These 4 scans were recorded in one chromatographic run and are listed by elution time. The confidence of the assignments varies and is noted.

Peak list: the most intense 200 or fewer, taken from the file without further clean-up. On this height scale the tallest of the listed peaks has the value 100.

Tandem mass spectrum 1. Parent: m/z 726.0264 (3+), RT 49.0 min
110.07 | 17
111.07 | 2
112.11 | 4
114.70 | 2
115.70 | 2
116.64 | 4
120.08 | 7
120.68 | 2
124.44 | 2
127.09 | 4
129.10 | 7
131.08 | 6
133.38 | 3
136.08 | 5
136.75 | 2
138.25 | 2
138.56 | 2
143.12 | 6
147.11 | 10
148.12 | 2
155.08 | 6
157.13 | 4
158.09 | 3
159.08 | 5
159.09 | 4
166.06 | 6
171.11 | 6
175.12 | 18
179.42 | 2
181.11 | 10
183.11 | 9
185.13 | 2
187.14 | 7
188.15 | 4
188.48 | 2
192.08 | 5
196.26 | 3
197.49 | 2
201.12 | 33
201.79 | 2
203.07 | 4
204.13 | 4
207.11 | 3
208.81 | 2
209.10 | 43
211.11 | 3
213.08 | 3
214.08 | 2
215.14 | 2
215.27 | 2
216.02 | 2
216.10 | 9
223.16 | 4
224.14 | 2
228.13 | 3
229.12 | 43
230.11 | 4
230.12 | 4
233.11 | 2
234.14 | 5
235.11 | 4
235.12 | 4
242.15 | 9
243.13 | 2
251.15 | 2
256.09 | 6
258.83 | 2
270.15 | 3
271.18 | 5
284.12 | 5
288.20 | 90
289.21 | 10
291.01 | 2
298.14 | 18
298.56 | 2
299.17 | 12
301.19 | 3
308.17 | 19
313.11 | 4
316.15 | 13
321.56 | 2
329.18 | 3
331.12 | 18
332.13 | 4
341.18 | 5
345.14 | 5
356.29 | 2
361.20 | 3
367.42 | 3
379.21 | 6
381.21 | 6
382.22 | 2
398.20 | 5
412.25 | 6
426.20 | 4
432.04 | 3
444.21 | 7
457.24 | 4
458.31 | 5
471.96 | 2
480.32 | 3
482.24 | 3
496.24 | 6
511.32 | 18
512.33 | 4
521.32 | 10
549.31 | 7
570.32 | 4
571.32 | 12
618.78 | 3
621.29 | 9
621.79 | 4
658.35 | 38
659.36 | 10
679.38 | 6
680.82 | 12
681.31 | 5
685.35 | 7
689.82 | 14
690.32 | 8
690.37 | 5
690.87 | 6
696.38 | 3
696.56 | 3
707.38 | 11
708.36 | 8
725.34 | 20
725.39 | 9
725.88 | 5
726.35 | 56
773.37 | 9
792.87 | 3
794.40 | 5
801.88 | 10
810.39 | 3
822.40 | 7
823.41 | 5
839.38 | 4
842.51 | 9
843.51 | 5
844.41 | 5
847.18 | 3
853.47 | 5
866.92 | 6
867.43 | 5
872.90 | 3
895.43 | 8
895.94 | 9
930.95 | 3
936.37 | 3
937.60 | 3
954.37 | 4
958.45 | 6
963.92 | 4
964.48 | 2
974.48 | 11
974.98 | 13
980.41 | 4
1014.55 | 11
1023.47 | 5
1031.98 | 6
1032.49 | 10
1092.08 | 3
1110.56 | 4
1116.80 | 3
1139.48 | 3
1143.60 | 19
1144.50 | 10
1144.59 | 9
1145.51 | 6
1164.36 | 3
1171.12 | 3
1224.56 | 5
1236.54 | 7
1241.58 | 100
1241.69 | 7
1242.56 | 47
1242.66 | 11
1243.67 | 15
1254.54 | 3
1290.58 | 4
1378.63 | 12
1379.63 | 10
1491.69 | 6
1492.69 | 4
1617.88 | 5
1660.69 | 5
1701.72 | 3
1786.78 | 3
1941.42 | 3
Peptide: IDSAGIQLHPGENADSPADIR
Confidence: high
Interpreted peaks: 110.07 Imm-H | 111.07 Imm-H isotope | 127.09 int PG-CO | 131.08 int SA-CO | 143.12 int GI-CO | 155.08 int PG | 158.09 y1-NH3 | 159.08 int SA | 171.11 int GI | 175.12 y1 | 201.12 a2 | 203.07 int DS | 211.11 b2-H2O | 216.10 int SAG | 223.16 int LH-CO | 229.12 b2 | 230.12 b2 isotope | 235.12 int HP | 242.15 int IQ | 251.15 int LH | 271.18 y2-NH3 | 284.12 int PGE | 288.20 y2 | 289.21 y2 isotope | 298.14 b3-H2O | 299.17 int GIQ | 316.15 b3 | 329.18 int SAGI | 331.12 int DSAG | 379.21 int QLH | 412.25 int GIQL | 426.20 b5-H2O | 444.21 b5 | 457.24 y4-NH3 | 571.32 y5 | 621.29 y12 2+ | 621.79 y12 2+ isotope | 658.35 y6 | 659.36 y6 isotope | 680.82 y13-H2O 2+ | 685.35 b7 | 689.82 y13 2+ | 773.37 y7 | 801.88 y15-NH3 2+ | 810.39 y15 2+ | 844.41 y8 | 866.92 y16 2+ | 867.43 y16 2+ isotope | 895.43 y17 2+ | 895.94 y17 2+ isotope | 930.95 y18 2+ | 958.45 y9 | 974.48 y19 2+ | 974.98 y19 2+ isotope | 1014.55 b10-H2O | 1023.47 y20-NH3 2+ | 1031.98 y20 2+ | 1224.56 y12-NH3 | 1241.58 y12 | 1378.63 y13 | 1379.63 y13 isotope | 1491.69 y14 | 1492.69 y14 isotope

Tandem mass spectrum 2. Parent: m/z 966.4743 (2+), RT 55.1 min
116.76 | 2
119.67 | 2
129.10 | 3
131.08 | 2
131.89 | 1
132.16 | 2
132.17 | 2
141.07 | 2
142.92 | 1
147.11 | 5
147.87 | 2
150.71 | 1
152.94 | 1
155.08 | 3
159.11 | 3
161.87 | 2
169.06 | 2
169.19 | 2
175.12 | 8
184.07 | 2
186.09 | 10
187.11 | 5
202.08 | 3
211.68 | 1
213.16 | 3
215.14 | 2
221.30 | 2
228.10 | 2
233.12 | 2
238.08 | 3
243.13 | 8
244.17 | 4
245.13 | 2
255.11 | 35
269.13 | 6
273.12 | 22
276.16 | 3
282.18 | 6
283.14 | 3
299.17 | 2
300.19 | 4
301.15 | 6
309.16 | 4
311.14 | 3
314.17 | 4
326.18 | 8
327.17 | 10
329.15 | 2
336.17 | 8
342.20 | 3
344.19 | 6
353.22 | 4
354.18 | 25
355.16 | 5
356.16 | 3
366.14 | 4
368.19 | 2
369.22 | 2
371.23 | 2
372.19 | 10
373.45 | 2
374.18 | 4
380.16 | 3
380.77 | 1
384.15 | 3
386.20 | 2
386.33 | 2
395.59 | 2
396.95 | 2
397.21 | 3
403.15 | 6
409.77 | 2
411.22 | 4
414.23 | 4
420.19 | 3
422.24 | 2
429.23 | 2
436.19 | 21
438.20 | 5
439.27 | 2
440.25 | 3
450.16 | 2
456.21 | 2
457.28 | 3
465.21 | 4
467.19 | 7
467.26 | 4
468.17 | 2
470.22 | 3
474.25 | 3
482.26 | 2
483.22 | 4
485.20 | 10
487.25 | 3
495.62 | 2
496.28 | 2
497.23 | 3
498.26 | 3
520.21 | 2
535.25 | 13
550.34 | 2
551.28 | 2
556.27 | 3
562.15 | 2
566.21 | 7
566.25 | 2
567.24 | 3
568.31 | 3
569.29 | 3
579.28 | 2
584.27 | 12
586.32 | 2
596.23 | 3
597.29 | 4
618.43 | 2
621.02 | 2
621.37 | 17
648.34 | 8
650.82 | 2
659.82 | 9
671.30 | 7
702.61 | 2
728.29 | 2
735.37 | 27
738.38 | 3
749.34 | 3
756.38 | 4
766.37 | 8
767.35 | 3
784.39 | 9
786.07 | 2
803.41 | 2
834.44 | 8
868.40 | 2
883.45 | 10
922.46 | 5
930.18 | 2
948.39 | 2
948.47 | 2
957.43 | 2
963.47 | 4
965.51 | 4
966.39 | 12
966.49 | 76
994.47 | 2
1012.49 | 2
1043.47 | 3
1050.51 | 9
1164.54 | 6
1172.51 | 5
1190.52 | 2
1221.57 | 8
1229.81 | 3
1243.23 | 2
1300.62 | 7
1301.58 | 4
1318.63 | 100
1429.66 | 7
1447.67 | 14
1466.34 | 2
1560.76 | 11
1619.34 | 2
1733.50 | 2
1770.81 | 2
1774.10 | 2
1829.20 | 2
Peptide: ANSVLEPGNSEVSLVC[+57.0215]EK
Confidence: high
Interpreted peaks: 129.10 y1-H2O | 147.11 y1 | 155.08 int PG | 159.11 int SV-CO | 169.06 b2-NH3 | 184.07 int NS-H2O | 186.09 b2 | 187.11 int SV | 202.08 int NS | 213.16 int VL | 215.14 int LE-CO | 243.13 int LE | 255.11 b3-H2O | 269.13 int PGN | 273.12 b3 | 276.16 y2 | 282.18 int SVL-H2O | 283.14 int NSV-H2O | 300.19 int SVL | 301.15 int NSV | 342.20 int VLE | 344.19 a4 | 354.18 b4-H2O | 355.16 b4-NH3 | 356.16 int PGNS | 372.19 b4 | 397.21 int LEPG | 414.23 int NSVL | 429.23 int SVLE | 436.19 y3 | 467.26 b5-H2O | 485.20 int PGNSE | 535.25 y4 | 584.27 int PGNSEV | 597.29 b6-NH3 | 648.34 y5 | 650.82 y12-H2O 2+ | 659.82 y12 2+ | 735.37 y6 | 834.44 y7 | 1050.51 y9 | 1221.57 y11 | 1300.62 y12-H2O | 1318.63 y12 | 1429.66 y13-H2O | 1447.67 y13 | 1560.76 y14

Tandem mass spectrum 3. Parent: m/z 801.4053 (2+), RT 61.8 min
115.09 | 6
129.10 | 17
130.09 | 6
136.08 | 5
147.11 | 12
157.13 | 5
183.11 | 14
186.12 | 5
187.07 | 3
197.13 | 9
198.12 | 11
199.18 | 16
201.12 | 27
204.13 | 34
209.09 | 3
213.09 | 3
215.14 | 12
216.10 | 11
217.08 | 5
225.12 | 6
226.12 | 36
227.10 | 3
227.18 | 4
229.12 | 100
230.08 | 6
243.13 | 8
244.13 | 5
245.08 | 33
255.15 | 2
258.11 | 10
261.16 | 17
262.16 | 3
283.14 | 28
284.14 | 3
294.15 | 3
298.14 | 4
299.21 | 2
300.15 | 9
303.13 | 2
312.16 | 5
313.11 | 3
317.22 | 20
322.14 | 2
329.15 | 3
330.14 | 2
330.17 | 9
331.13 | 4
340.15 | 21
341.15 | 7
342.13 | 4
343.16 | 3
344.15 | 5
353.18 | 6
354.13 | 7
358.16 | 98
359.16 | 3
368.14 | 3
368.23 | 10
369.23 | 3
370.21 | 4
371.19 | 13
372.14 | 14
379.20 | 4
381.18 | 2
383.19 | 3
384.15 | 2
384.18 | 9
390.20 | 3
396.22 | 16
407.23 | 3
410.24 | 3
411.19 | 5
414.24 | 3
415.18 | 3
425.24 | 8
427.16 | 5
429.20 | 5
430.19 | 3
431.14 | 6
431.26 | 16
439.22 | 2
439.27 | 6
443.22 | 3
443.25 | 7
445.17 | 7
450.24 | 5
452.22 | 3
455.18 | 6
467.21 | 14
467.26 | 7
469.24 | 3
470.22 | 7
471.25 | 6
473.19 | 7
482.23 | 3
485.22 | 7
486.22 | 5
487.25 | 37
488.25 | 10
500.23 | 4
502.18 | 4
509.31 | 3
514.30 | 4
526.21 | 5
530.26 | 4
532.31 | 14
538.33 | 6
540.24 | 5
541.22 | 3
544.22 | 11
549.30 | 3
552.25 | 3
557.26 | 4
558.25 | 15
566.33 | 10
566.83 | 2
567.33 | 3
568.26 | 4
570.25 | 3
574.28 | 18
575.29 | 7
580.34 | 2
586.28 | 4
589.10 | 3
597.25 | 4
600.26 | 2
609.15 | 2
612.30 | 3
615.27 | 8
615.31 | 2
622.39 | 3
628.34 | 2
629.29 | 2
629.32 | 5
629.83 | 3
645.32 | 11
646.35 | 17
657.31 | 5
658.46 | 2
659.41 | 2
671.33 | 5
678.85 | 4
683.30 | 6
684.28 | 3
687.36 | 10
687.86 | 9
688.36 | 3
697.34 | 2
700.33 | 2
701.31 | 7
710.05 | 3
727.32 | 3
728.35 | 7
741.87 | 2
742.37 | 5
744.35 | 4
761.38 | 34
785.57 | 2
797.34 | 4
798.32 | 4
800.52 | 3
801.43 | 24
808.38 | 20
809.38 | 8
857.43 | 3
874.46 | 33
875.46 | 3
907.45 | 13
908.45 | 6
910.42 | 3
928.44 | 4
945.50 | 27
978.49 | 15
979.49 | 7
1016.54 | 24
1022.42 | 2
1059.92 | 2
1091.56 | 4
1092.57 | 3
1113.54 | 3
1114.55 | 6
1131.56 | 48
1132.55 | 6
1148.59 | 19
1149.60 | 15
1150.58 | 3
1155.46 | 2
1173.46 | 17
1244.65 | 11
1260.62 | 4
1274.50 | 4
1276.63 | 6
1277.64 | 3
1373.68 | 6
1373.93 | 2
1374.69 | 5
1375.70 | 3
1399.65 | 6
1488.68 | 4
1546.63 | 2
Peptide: LDEIDAALDNTNIGK
Confidence: high
Interpreted peaks: 129.10 y1-H2O | 130.09 y1-NH3 | 147.11 y1 | 186.12 y2-H2O | 187.07 int DA | 201.12 a2 | 204.13 y2 | 215.14 int EI-CO | 216.10 int NT | 217.08 int DE-CO | 225.12 int EI-H2O | 229.12 b2 | 230.08 int DN | 243.13 int EI | 245.08 int DE | 258.11 int DAA | 299.21 y3-H2O | 300.15 int IDA | 313.11 int DNT-H2O | 317.22 y3 | 330.14 int NTN | 330.17 a3 | 331.13 int DNT | 340.15 b3-H2O | 343.16 int LDN | 358.16 b3 | 359.16 b3 isotope | 371.19 int IDAA | 414.24 y4-NH3 | 429.20 int EIDA | 431.26 y4 | 443.22 int NTNI | 445.17 int DNTN | 471.25 b4 | 473.19 int DEID | 514.30 y5-H2O | 532.31 y5 | 568.26 b5-H2O | 586.28 b5 | 628.34 y6-H2O | 629.32 y6-NH3 | 646.35 y6 | 657.31 b6 | 687.36 y13 2+ | 687.86 y13 2+ isotope | 688.36 y13 2+ 2nd isotope | 728.35 b7 | 744.35 y7-NH3 | 761.38 y7 | 857.43 y8-NH3 | 874.46 y8 | 875.46 y8 isotope | 945.50 y9 | 1016.54 y10 | 1114.55 y11-NH3 | 1131.56 y11 | 1244.65 y12 | 1373.68 y13 | 1374.69 y13 isotope | 1375.70 y13 2nd isotope

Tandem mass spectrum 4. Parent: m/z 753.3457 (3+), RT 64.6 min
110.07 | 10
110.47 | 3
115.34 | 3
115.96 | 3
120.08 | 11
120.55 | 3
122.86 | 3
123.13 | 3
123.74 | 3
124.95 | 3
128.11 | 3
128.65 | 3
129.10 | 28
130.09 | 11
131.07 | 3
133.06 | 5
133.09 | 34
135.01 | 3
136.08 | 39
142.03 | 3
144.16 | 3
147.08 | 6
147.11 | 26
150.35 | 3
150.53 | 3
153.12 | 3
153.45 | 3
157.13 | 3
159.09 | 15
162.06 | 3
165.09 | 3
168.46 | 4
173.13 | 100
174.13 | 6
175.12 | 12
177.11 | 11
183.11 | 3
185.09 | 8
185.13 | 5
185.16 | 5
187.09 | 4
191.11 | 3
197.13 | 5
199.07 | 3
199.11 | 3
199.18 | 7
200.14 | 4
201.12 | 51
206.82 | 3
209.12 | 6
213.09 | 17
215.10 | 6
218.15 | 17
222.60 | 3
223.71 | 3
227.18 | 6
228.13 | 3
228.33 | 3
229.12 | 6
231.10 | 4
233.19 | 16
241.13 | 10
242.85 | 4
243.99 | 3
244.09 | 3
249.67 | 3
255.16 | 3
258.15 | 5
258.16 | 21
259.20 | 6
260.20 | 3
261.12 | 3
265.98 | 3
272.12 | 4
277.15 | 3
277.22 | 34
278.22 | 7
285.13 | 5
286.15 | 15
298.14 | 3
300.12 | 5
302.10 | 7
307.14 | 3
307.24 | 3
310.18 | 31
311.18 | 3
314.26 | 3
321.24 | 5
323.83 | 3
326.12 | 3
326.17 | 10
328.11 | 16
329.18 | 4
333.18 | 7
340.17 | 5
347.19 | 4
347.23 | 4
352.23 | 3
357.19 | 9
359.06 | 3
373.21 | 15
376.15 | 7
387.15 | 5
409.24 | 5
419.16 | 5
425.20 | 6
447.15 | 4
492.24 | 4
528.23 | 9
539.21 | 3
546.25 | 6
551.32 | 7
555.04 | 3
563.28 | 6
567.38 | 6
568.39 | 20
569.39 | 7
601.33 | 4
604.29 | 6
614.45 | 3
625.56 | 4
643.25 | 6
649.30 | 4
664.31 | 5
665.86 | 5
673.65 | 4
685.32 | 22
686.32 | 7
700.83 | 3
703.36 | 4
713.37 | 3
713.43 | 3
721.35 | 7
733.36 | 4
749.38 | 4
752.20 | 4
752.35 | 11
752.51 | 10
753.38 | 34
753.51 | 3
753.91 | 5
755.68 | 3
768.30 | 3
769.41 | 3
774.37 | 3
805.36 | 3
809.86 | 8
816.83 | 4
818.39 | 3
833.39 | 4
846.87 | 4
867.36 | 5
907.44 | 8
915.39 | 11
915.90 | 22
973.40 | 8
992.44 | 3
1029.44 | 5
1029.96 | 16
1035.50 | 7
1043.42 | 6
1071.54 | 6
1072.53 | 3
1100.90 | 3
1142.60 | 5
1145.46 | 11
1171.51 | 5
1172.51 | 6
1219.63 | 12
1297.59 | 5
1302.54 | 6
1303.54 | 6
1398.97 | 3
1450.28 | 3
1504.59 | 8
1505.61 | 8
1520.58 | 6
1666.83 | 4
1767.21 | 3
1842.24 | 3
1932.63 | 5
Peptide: SLLDPDLSDMKN[+0.9840]NEPYDYK
Confidence: low
Also possible: SLLDPDLSDMKNN[+0.9840]EPYDYK - low
Interpreted peaks under the best match: 129.10 y1-H2O | 130.09 y1-NH3 | 136.08 Imm-Y | 147.08 y2-NH3 2+ | 147.11 y1 | 173.13 a2 | 174.13 a2 isotope | 183.11 b2-H2O | 201.12 b2 | 310.18 y2 | 311.18 y2 isotope | 326.17 int LDP | 328.11 int DPD | 376.15 int PYD | 425.20 y3 | 528.23 int PDLSD | 539.21 int PYDY | 685.32 y5 | 686.32 y5 isotope | 915.39 y15 2+ | 915.90 y15 2+ isotope | 1043.42 y8

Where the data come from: The sample derives from Homo sapiens. The sample: clinical group: histologically normal; time: adult; material: B cells; extract: basic reversed-phase peptide fractionation; method: basic reversed-phase fractionation, LTQ Orbitrap Elite; fraction: 02. The technique used to fragment the peptides was HCD.